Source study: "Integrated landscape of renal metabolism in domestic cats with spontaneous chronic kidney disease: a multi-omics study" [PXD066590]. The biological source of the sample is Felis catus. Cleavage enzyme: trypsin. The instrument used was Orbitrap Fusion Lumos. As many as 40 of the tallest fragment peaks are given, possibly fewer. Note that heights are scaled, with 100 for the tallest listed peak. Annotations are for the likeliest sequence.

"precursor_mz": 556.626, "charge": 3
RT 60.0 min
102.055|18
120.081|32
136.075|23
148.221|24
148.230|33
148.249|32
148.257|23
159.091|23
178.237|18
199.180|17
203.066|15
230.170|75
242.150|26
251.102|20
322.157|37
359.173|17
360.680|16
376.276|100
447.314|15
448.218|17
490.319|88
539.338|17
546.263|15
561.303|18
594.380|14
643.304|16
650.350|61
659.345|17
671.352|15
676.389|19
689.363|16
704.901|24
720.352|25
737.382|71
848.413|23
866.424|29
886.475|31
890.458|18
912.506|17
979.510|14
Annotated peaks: 376.276: y1 | 490.319: y2 | 650.350: y3 | 737.382: y4 | 866.424: y5 | 979.510: y6 | 242.150: b2 | 689.363: b7 | 720.352: y4-NH3 | 360.680: y4-NH3(2+) | 848.413: y5-H2O | 671.352: b7-H2O | 102.055: imm. E | 120.081: imm. F | 230.170: intact tag
Proposed sequence: LQAFSAAIESC[+57.0215]NK[+229.1629]
Estimated confidence: 99%
Other possibilities: none
PTMs: carbamidomethylation on C11 and a TMT 6/10/11-plex tag on K13
Formula: C69[13C]4H119N18[15N]O23S
Calculated mass: 1666.8551 Da
Intensity explained: 54%
Bond coverage: 7 of 12
Protein match: peptidylprolyl isomerase (FKBP4, A0ABI7Z705)
Position in protein: 332-344
Protein's organism: Felis catus
Measured neutral mass: 1666.856 Da
Residues whose order the peaks leave open: L1-Q2, A3-A7